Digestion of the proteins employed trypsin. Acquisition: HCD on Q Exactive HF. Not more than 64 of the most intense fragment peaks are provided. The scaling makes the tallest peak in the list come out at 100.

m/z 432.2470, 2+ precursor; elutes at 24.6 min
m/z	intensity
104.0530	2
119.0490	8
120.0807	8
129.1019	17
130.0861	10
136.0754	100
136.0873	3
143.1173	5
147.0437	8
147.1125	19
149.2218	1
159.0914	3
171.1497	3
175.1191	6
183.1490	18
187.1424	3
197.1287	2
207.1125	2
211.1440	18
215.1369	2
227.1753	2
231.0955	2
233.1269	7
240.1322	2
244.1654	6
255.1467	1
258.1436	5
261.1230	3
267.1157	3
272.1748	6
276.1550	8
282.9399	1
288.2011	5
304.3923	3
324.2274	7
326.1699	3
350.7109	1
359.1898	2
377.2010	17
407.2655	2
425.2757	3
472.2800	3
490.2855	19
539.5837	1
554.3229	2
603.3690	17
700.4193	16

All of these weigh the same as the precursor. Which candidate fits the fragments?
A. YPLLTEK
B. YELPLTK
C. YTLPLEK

The answer is A, YPLLTEK.

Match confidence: high, 99%
Assigned peaks: {"129.1019": "y1-H2O", "130.0861": "y1-NH3", "136.0754": "immonium Y", "147.1125": "y1", "183.1490": "internal PL-CO", "187.1424": "internal LT-CO", "197.1287": "internal LT-H2O", "211.1440": "internal PL", "215.1369": "internal LT", "227.1753": "internal LL", "231.0955": "internal TE", "233.1269": "a2", "258.1436": "y2-H2O", "261.1230": "b2", "276.1550": "y2", "324.2274": "internal PLL", "350.7109": "y6^2", "359.1898": "y3-H2O", "377.2010": "y3", "425.2757": "internal PLLT", "472.2800": "y4-H2O", "490.2855": "y4", "603.3690": "y5", "700.4193": "y6"}